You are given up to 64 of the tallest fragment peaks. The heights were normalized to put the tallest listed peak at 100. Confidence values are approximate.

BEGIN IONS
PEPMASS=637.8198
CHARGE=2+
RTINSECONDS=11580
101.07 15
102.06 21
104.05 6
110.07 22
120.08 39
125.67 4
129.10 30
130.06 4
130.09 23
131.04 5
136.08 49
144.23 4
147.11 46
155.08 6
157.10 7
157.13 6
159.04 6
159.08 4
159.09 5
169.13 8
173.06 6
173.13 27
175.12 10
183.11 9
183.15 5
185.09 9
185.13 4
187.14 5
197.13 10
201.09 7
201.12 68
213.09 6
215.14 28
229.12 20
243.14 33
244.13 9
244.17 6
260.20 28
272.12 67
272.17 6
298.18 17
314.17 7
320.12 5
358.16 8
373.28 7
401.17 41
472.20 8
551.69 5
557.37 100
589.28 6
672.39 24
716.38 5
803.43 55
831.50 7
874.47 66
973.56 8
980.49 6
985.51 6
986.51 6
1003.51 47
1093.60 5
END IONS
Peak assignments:
147.11 y1+
260.20 y2+
373.28 y3+
557.37 y5+
672.39 y6+
803.43 y7+
874.47 y8+
1003.51 y9+
159.04 b1+
272.12 b2+
401.17 b3+
472.20 b4+
129.10 y1-H2O+
130.09 y1-NH3+
985.51 y9-H2O+
131.04 a1+
244.13 a2+
157.10 PS-CO internal
173.13 SI-CO internal
183.11 SI-H2O internal
185.09 PS internal
201.09 EA internal
201.12 SI internal
213.09 DP internal
215.14 IE-CO internal
243.14 IE internal
298.18 PSI internal
314.17 IEA internal
102.06 imm E
104.05 imm M
986.51 y9-H2O+ iso1
Candidates, best first:
  [Carbamyl]-DIEAMDPSILK (confident)
Mods: carbamylation on the N-terminus
Calculated monoisotopic mass: 1273.6224 Da
Observed mass: 1273.625 Da
Residues whose order the peaks leave open: P7-S8

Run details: The sample comes from Homo sapiens. Sample conditions: material: cell line; strain: TOV112DR. Protease for the digest: trypsin. MS2 fragmentation method: HCD.